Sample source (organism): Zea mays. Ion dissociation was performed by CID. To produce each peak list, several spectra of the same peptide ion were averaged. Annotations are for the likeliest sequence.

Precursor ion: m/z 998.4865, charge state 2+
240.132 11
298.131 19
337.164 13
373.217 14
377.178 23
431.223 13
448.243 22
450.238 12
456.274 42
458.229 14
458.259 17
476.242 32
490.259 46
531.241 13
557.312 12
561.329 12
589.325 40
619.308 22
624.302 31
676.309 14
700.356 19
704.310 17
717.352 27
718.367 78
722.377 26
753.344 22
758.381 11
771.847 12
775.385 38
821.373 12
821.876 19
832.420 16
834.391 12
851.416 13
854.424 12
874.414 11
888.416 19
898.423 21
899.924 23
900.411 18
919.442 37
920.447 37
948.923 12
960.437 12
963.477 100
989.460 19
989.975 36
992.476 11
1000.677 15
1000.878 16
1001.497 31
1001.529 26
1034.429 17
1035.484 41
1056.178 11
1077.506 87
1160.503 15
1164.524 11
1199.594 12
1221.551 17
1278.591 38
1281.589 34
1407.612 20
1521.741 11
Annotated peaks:
- b3-H2O, 240.132
- int. TGAF, 377.178
- a5, 448.243
- b5-H2O, 458.229
- b5, 476.242
- a6, 561.329
- b6, 589.325
- b7-H2O, 700.356
- y13 2+, 704.310
- b7, 718.367
- y6, 722.377
- b8, 775.385
- b9, 832.420
- y15 2+, 834.391
- y7, 851.416
- y17 2+, 898.423
- b10, 919.442
- b10 isotope, 920.447
- y18 2+, 948.923
- p-H2O 2+, 989.460
- p-NH3 2+, 989.975
- y9, 1077.506
- y10, 1164.524
- y11, 1221.551
- y12, 1278.591
- y13, 1407.612
Putative IDs:
- VTGAFLEGGSPEEYEALAR: near certain, 99%
Theoretical neutral mass: 1994.9585 Da; Matched intensity: 47%; Backbone bonds with an ion: 11 of 18; Residues the ladder does not order: G3-A4, P11-E12, Y14-R19